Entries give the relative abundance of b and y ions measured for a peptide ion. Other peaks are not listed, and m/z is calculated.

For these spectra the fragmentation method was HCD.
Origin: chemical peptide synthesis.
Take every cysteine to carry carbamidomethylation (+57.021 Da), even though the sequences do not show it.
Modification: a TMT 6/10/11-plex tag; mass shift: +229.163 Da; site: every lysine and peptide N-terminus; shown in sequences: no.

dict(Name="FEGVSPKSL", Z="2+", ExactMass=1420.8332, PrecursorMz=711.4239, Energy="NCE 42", m_z=np.array([219.134,377.239,506.281,563.303,576.392,602.361,645.877,662.371,673.445,749.403,760.477,846.456,859.545,916.567,1045.609]), RelativeIntensity=np.array([1,61,61,72,9,15,6,60,100,55,49,2,5,17,13]), label=["y2","b1","b2","b3","y3","b7 2+","b8 2+","b4","y4","b5","y5","b6","y6","y7","y8"])

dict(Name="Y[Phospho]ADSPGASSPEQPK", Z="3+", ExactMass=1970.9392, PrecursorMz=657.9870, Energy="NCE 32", m_z=np.array([237.168,301.197,376.276,414.245,457.761,473.328,601.387,613.833,657.349,659.264,730.430,746.296,827.482,900.370,914.514,971.407,1001.547,1058.439,1145.471,1371.567]), RelativeIntensity=np.array([7,4,15,41,9,100,12,3,19,16,9,31,42,11,4,16,4,2,6,2]), label=["y2 2+","y3 2+","y1","y5 2+","y6 2+","y2","y3","y10 2+","y11 2+","b3","y4","b4","y5","b6","y6","b7","y7","b8","b9","b11"])

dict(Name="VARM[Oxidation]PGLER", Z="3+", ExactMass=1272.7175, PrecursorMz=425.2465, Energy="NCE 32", m_z=np.array([175.119,278.692,286.164,304.162,329.239,352.210,359.681,400.276,417.246,429.247,473.250,474.267,485.789,550.310,571.320,718.355]), RelativeIntensity=np.array([72,69,41,9,19,10,1,20,11,5,2,34,10,16,100,3]), label=["y1","b3 2+","y5 2+","y2","b1","b4 2+","y6 2+","b2","y3","b6 2+","y8 2+","y4","b7 2+","b8 2+","y5","y6"])

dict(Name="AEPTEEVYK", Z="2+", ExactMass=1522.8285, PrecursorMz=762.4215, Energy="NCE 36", m_z=np.array([301.207,376.276,430.250,527.303,539.339,628.350,638.407,757.393,767.450,886.436,896.493,985.504,997.540,1094.593,1148.567,1223.636]), RelativeIntensity=np.array([40,35,100,5,47,7,24,25,22,49,14,32,11,93,19,16]), label=["b1","y1","b2","b3","y2","b4","y3","b5","y4","b6","y5","b7","y6","y7","b8","y8"])

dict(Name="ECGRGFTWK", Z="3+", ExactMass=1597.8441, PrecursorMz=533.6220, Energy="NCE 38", m_z=np.array([281.681,332.205,359.213,366.687,376.276,395.197,468.732,512.300,540.811,562.355,576.265,612.295,620.827,663.403,810.471,867.493]), RelativeIntensity=np.array([6,6,25,52,100,7,4,3,11,98,16,10,47,49,7,24]), label=["y2 2+","y3 2+","b1","b4 2+","y1","b5 2+","b6 2+","y6 2+","y7 2+","y2","b3","b8 2+","y8 2+","y3","y4","y5"])

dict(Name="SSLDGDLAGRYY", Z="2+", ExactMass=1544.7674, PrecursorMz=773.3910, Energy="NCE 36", m_z=np.array([182.081,317.202,345.145,404.234,501.246,517.318,558.267,601.322,629.304,632.345,682.854,689.367,742.388,804.394,857.415,914.437,917.478,988.515,1029.464,1045.536,1142.548,1229.580]), RelativeIntensity=np.array([5,25,20,25,5,19,7,32,8,72,6,7,83,100,3,64,21,12,7,8,4,9]), label=["y1","b1","y2","b2","y3","b3","y4","b10 2+","y5","b4","b11 2+","b5","y6","b6","y7","y8","b7","b8","y9","b9","y10","y11"])

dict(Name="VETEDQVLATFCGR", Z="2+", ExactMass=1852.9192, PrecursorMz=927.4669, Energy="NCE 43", m_z=np.array([175.119,232.140,329.239,392.171,458.281,539.240,559.329,640.287,688.371,711.324,803.398,824.408,923.477,931.457,1030.525,1051.535,1143.609,1166.562,1396.653,1525.695]), RelativeIntensity=np.array([58,21,76,17,71,18,23,20,37,19,100,15,12,82,32,45,8,7,12,9]), label=["y1","y2","b1","y3","b2","y4","b3","y5","b4","y6","b5","y7","y8","b6","b7","y9","b8","y10","y12","y13"])

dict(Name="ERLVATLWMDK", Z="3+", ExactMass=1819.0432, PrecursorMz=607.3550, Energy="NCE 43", m_z=np.array([258.161,314.703,359.213,364.237,376.276,399.755,450.279,491.303,506.821,515.314,599.861,622.343,628.398,665.381,722.895,727.466,731.426,798.503,808.422,899.551,921.507,1012.635,1022.554,1093.591,1198.715,1444.782]), RelativeIntensity=np.array([21,6,7,7,100,13,33,56,19,6,7,60,3,2,5,4,2,6,20,13,4,11,2,1,2,1]), label=["b2 2+","b3 2+","b1","b4 2+","y1","b5 2+","b6 2+","y2","b7 2+","b2","b8 2+","y3","b3","b9 2+","b10 2+","b4","y10 2+","b5","y4","b6","y5","b7","y6","y7","b8","b10"])

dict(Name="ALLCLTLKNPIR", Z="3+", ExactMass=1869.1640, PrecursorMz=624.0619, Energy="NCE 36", m_z=np.array([175.119,301.207,385.256,414.291,499.299,527.375,672.405,686.444,687.406,728.947,743.465,785.489,791.991,800.490,848.533,1070.688,1343.803]), RelativeIntensity=np.array([100,38,12,38,12,38,25,50,38,25,88,38,12,12,50,12,12]), label=["y1","b1","y3","b2","y4","b3","y9 2+","b8 2+","b4","y10 2+","b9 2+","y11 2+","b10 2+","b5","b11 2+","y7","y9"])

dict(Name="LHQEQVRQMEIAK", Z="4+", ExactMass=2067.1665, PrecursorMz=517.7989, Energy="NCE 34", m_z=np.array([240.660,304.690,343.254,369.211,374.219,376.276,416.905,433.240,447.313,460.585,480.313,482.774,503.600,552.823,560.397,560.825,602.358,608.372,624.854,666.387,689.440,690.374,730.908,737.414,754.896,794.938,811.438,820.480]), RelativeIntensity=np.array([8,18,40,10,6,61,14,11,100,4,42,4,6,10,25,12,12,7,27,18,6,14,23,6,45,4,6,5]), label=["b2 2+","b3 2+","b1","b4 2+","b7 3+","y1","b8 3+","b5 2+","y2","b9 3+","b2","b6 2+","b10 3+","y7 2+","y3","b7 2+","y8 2+","b3","b8 2+","y9 2+","y4","b9 2+","y10 2+","b4","b10 2+","y11 2+","b11 2+","y5"])

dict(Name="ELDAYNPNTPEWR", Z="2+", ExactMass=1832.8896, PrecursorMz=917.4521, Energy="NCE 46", m_z=np.array([175.119,359.213,361.198,472.297,587.324,658.361,688.341,821.424,899.437,935.467,1247.580]), RelativeIntensity=np.array([36,49,34,12,100,32,1,12,4,9,2]), label=["y1","b1","y2","b2","b3","b4","y5","b5","y7","b6","y10"])

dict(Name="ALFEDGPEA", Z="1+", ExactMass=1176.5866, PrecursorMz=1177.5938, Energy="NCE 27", m_z=np.array([301.207,316.150,373.172,414.291,488.199,561.360,617.241,690.402,764.310,805.429,862.451,877.394,959.504,1088.546]), RelativeIntensity=np.array([9,2,1,17,1,19,1,26,2,100,23,3,2,15]), label=["b1","y3","y4","b2","y5","b3","y6","b4","y7","b5","b6","y8","b7","b8"])

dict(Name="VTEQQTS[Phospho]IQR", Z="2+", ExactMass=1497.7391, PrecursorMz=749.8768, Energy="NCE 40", m_z=np.array([175.119,303.178,329.239,416.262,430.286,559.329,687.387,815.446,916.494]), RelativeIntensity=np.array([100,18,91,26,34,59,62,50,7]), label=["y1","y2","b1","y3","b2","b3","b4","b5","b6"])